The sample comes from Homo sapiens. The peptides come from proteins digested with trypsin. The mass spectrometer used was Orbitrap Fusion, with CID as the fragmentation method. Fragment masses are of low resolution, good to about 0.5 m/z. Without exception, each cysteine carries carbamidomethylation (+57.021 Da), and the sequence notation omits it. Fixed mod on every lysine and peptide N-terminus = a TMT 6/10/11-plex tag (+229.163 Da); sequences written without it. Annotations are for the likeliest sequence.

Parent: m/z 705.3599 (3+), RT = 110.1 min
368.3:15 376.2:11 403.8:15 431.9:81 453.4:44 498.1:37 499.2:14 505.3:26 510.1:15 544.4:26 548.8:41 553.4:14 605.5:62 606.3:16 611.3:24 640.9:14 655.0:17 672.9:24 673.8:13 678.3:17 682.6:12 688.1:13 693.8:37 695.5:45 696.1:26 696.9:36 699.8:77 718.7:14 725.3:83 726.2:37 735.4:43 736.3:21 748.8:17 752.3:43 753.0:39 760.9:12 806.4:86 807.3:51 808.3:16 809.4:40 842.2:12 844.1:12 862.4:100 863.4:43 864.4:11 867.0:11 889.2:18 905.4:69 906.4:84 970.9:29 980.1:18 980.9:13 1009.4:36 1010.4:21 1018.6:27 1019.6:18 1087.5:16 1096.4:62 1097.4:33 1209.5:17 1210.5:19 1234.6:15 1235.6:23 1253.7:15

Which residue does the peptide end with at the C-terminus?
R, that is, arginine.

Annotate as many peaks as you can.
431.9 = y6++ | 498.1 = y3+ | 499.2 = y3+ isotope | 505.3 = y7++ | 510.1 = b8++ | 544.4 = b9-H2O++ | 548.8 = y8++ | 553.4 = b9++ | 605.5 = y9++ | 611.3 = y4+ | 655.0 = y10++ | 678.3 = b4+ | 695.5 = b11++ | 718.7 = y12++ | 725.3 = y5+ | 726.2 = y5+ isotope | 735.4 = b5+ | 736.3 = b5+ isotope | 752.3 = b12++ | 806.4 = b6+ | 807.3 = b6+ isotope | 809.4 = b13++ | 862.4 = y6+ | 863.4 = y6+ isotope | 889.2 = b14++ | 905.4 = b7+ | 970.9 = b15++ | 1009.4 = y7+ | 1010.4 = y7+ isotope | 1018.6 = b8+ | 1019.6 = b8+ isotope | 1087.5 = b9-H2O+ | 1096.4 = y8+ | 1097.4 = y8+ isotope | 1209.5 = y9+ | 1234.6 = b10-H2O+

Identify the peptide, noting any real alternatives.
AFTEGAVLSFHNICYR
P(correct): 99%
Next best: none